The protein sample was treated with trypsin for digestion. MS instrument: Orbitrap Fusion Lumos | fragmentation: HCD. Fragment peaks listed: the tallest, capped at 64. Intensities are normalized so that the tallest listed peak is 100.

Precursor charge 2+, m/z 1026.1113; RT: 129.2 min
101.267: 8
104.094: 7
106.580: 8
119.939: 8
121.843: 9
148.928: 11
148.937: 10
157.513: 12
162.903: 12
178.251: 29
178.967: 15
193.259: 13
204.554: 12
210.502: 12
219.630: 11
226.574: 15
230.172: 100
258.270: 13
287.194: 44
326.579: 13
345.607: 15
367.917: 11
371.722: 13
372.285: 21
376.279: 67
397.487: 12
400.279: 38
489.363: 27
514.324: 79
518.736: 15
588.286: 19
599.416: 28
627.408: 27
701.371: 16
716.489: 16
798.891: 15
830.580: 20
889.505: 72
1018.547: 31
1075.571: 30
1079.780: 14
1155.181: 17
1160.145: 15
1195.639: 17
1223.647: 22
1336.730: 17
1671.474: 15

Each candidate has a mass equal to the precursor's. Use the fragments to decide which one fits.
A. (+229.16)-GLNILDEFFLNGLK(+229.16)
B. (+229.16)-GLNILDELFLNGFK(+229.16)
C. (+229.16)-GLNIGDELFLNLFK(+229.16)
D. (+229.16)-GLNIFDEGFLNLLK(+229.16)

It's D: (+229.16)-GLNIFDEGFLNLLK(+229.16). How many b and y ions match? 6 for A, 5 for B, 5 for C and 10 for D.

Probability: 99%
Interpreted peaks: 376.28 y1, 489.36 y2, 716.49 y4, 287.19 b1, 400.28 b2, 514.32 b3, 627.41 b4, 889.51 b6, 1018.55 b7, 1075.57 b8, 372.29 a2, 599.42 a4, 230.17 intact tag